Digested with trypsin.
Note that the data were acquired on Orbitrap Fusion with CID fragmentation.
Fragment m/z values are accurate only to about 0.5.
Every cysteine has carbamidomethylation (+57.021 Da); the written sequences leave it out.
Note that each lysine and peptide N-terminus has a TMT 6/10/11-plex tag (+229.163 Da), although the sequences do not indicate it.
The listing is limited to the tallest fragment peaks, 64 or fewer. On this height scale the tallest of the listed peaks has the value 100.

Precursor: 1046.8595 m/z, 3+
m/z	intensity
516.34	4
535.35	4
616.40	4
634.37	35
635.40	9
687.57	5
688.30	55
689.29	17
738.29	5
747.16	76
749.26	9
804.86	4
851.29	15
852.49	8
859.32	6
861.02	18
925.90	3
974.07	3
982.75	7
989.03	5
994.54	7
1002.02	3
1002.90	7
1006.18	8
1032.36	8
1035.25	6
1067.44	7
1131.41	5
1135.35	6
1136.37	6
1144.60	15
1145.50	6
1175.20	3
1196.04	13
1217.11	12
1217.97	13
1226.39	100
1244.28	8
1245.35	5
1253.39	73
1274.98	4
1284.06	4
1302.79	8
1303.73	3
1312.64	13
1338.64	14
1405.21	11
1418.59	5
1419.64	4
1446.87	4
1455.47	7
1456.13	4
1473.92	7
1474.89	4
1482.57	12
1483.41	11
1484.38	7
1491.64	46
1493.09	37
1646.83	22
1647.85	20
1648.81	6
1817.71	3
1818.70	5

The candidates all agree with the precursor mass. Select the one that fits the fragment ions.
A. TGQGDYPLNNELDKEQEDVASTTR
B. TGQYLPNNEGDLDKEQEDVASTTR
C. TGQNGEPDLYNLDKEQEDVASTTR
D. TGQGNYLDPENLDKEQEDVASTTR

A
Matched b and y ions stand at 28 for A, 21 for B, 22 for C and 26 for D.

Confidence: 0.99
Peak identities: b3 at 516.34 | y5 at 535.35 | y6-H2O at 616.40 | y6 at 634.37 | y6 isotope at 635.40 | b5 at 688.30 | b5 isotope at 689.29 | y11(2+) at 747.16 | y7 at 749.26 | b6 at 851.29 | y13(2+) at 861.02 | y15(2+) at 982.75 | y9 at 1006.18 | b16(2+) at 1131.41 | y18(2+) at 1144.60 | b17(2+) at 1196.04 | y19-H2O(2+) at 1217.11 | y19(2+) at 1226.39 | b18-H2O(2+) at 1244.28 | b18(2+) at 1253.39 | b19(2+) at 1302.79 | b20(2+) at 1338.64 | b11 at 1418.59 | b11 isotope at 1419.64 | b23(2+) at 1482.57 | y11 at 1493.09 | b13 at 1646.83 | b13 isotope at 1647.85